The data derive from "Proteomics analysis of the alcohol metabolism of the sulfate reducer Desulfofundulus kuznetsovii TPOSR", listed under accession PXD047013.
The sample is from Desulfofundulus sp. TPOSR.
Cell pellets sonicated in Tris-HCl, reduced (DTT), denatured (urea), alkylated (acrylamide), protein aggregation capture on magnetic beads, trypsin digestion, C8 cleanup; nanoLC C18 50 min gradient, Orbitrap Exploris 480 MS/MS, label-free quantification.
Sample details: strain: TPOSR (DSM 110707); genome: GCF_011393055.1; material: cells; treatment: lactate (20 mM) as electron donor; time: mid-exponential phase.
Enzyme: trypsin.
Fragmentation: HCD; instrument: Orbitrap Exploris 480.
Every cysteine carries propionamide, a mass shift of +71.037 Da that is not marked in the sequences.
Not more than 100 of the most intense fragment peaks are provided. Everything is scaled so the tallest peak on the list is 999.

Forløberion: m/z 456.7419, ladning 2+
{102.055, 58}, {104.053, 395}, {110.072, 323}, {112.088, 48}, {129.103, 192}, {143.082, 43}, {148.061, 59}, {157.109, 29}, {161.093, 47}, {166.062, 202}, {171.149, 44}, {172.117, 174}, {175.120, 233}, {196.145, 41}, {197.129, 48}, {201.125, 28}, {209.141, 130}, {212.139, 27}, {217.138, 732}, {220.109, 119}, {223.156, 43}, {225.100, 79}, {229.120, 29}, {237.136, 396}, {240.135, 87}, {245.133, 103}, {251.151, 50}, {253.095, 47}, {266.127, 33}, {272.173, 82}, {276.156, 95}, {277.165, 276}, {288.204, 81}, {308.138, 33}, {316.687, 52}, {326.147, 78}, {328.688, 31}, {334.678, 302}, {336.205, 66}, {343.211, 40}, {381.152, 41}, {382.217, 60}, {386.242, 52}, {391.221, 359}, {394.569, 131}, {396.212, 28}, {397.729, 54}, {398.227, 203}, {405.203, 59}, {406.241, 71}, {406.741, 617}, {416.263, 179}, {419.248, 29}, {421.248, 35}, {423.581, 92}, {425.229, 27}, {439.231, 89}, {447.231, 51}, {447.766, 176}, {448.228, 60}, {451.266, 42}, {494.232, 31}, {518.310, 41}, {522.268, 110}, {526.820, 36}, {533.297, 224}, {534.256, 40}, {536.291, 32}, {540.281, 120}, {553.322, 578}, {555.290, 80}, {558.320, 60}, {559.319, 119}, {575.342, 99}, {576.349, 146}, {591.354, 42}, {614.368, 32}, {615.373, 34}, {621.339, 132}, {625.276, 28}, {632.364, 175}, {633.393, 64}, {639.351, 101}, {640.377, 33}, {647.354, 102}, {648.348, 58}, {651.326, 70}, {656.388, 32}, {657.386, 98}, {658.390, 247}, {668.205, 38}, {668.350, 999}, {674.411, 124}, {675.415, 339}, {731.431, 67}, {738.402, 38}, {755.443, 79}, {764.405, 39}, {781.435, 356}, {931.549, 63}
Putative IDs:
1) MLDHQLR (99%)
Molecular formula: C38H65N13O11S
Theoretical neutral mass: 911.4647 Da
Precursor error: +5.0 ppm
Intensity explained: 44%
Cleavages seen: 6 of 6
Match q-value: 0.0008
Source protein: DNA-binding transcriptional regulator, LysR family (SAMN02745219_01473, A0A1M6FHP0)
Protein positions: 1-7
Order not shown by the fragments: none
Peak assignments:
175.120  y1
288.204  y2
416.263  y3
553.322  y4
277.165  y4^2+
668.350  y5
334.678  y5^2+
781.435  y6
391.221  y6^2+
245.133  b2
625.276  b5
157.109  y1-18
536.291  y4-17
651.326  y5-17
764.405  y6-17
382.217  y6-18^2+
217.138  a2
448.228  prec-17^2+
201.125  internal LD-28
225.100  internal DH-28
229.120  internal LD
253.095  internal DH
266.127  internal HQ
381.152  internal DHQ
104.053  immonium M
110.072  immonium H
112.088  immonium R-17
Likely also present: TSHITVVVKEKE [z=3] - y1 148.061, y2 276.156, b3 326.147, y3 405.203, b4 439.231, y4 533.297, b5 540.281, y5 632.364, b6 639.351, y6 731.431, y8 931.549